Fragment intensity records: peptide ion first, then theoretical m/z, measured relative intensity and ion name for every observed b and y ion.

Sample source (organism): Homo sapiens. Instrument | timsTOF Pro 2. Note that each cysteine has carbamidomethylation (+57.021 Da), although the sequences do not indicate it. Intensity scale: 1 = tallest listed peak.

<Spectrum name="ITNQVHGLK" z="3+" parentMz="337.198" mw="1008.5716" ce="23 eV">
<mz_values>795.447 750.389 693.368 681.404 553.346 454.277 448.751 398.227 347.188 341.206 317.218 260.197</mz_values>
<intensity_values>0.48 0.50 0.28 0.70 0.83 1.00 0.48 0.35 0.22 0.46 0.91 0.03</intensity_values>
<label>"y7" "b7" "b6" "y6" "y5" "y4" "y8++" "y7++" "b6++" "y6++" "y3" "y2"</label>
</Spectrum>

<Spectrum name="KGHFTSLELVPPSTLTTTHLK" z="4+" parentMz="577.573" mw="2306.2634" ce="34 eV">
<mz_values>1112.610 1098.615 1024.544 1013.541 1001.563 914.531 900.457 813.483 771.415 700.399 697.377 658.331 599.351 598.338 571.299 556.809 549.811 507.274 498.303 470.251 450.732 397.256 386.211 323.183</mz_values>
<intensity_values>0.09 0.08 0.25 0.41 0.17 0.10 0.15 0.27 0.29 0.19 0.21 0.24 0.24 1.00 0.13 0.21 0.34 0.44 0.06 0.17 0.34 0.17 0.14 0.26</intensity_values>
<label>"b10" "y10" "b19++" "b9" "y9" "y8" "b8" "y7" "b7" "y6" "b13++" "b6" "y5" "y11++" "b5" "b10++" "y10++" "b9++" "y4" "b4" "b8++" "y3" "b7++" "b3"</label>
</Spectrum>

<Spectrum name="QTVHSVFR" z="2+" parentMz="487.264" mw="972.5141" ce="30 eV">
<mz_values>845.463 744.415 645.347 553.273 508.288 466.241 421.256</mz_values>
<intensity_values>0.37 0.31 1.00 0.14 0.82 0.19 0.17</intensity_values>
<label>"y7" "y6" "y5" "b5" "y4" "b4" "y3"</label>
</Spectrum>

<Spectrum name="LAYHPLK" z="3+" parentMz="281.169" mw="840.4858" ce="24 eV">
<mz_values>657.372 582.303 494.309 364.708 357.250 348.197 348.192 329.190 260.197</mz_values>
<intensity_values>0.21 0.34 0.33 0.28 1.00 0.35 0.17 0.52 0.23</intensity_values>
<label>"y5" "b5" "y4" "y6++" "y3" "b6++" "b3" "y5++" "y2"</label>
</Spectrum>

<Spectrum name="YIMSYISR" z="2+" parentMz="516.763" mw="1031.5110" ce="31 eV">
<mz_values>869.455 756.371 625.330 538.298 495.227 408.195 375.235 277.155</mz_values>
<intensity_values>0.44 1.00 0.33 0.34 0.16 0.21 0.17 0.17</intensity_values>
<label>"y7" "y6" "y5" "y4" "b4" "b3" "y3" "b2"</label>
</Spectrum>

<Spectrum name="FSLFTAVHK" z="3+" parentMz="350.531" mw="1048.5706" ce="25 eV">
<mz_values>702.393 555.325 495.260 454.277 383.240 348.192 284.172 278.166</mz_values>
<intensity_values>1.00 0.88 0.70 0.74 0.61 0.33 0.23 0.50</intensity_values>
<label>"y6" "y5" "b4" "y4" "y3" "b3" "y2" "y5++"</label>
</Spectrum>

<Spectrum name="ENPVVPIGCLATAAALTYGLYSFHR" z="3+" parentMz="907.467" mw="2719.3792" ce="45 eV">
<mz_values>1641.838 1469.754 1398.716 1327.679 1256.642 1190.628 1143.558 1141.094 1091.559 1043.033 1042.510 986.491 966.471 879.447 822.426 806.441 749.419 735.380 709.342 636.335 572.283 546.278 539.282 440.214 341.146</mz_values>
<intensity_values>0.22 0.11 0.11 0.22 0.21 0.18 0.30 0.56 0.91 0.35 0.50 0.45 0.39 0.22 0.22 0.26 0.43 0.27 0.48 0.04 0.45 0.39 1.00 0.94 0.81</intensity_values>
<label>"y15" "y13" "y12" "y11" "y10" "y22++" "y9" "y21++" "y20++" "y19++" "y8" "y18++" "b9" "y7" "y6" "b8" "b7" "y13++" "y5" "b6" "y9++" "y4" "b5" "b4" "b3"</label>
</Spectrum>

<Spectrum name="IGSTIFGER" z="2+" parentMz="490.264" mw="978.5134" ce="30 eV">
<mz_values>866.437 809.415 805.409 722.383 621.336 619.345 508.251 361.183 359.193 304.162 258.145</mz_values>
<intensity_values>1.00 0.22 0.05 0.22 0.11 0.02 0.19 0.12 0.03 0.04 0.07</intensity_values>
<label>"y8" "y7" "b8" "y6" "y5" "b6" "y4" "y3" "b4" "y2" "b3"</label>
</Spectrum>

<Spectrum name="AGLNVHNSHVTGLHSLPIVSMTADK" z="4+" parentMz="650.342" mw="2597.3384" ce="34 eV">
<mz_values>1161.618 1130.570 1029.522 961.502 930.454 864.450 819.429 785.419 762.887 751.365 719.371 706.384 706.363 652.297 650.841 649.842 594.299 592.320 565.789 565.265 537.797 481.255 434.225</mz_values>
<intensity_values>0.08 0.49 0.46 0.89 0.54 0.44 0.73 0.74 0.73 1.00 0.69 0.91 0.40 0.66 0.52 0.61 0.98 0.28 0.75 0.63 0.87 0.67 0.63</intensity_values>
<label>"y11" "b11" "b10" "y9" "b9" "y8" "b16++" "y15++" "b15++" "y7" "b14++" "y13++" "b7" "y6" "b13++" "y12++" "b12++" "b6" "b11++" "y5" "y10++" "y9++" "y4"</label>
</Spectrum>

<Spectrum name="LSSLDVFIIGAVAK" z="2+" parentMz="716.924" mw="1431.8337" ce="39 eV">
<mz_values>1045.593 1032.609 917.582 818.513 762.403 558.361 516.266 388.255</mz_values>
<intensity_values>0.69 0.76 0.62 1.00 0.58 0.58 0.79 0.71</intensity_values>
<label>"b10" "y10" "y9" "y8" "b7" "y6" "b5" "y4"</label>
</Spectrum>

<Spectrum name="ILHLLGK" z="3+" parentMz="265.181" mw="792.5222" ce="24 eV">
<mz_values>567.361 430.302 364.234 317.218</mz_values>
<intensity_values>0.52 0.50 0.99 1.00</intensity_values>
<label>"y5" "y4" "b3" "y3"</label>
</Spectrum>

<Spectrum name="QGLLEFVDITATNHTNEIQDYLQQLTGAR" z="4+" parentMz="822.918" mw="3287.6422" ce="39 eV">
<mz_values>1258.619 1194.101 1049.574 942.460 902.462 824.918 787.435 773.426 688.366 645.368 541.298 517.309 412.255 303.178 299.171</mz_values>
<intensity_values>0.40 0.25 0.30 0.74 0.24 0.36 0.08 0.15 0.22 1.00 0.20 0.40 0.44 0.49 0.42</intensity_values>
<label>"b22++" "y21++" "y9" "b17++" "b8" "y14++" "b7" "y7" "b6" "y6" "b5" "y5" "b4" "y3" "b3"</label>
</Spectrum>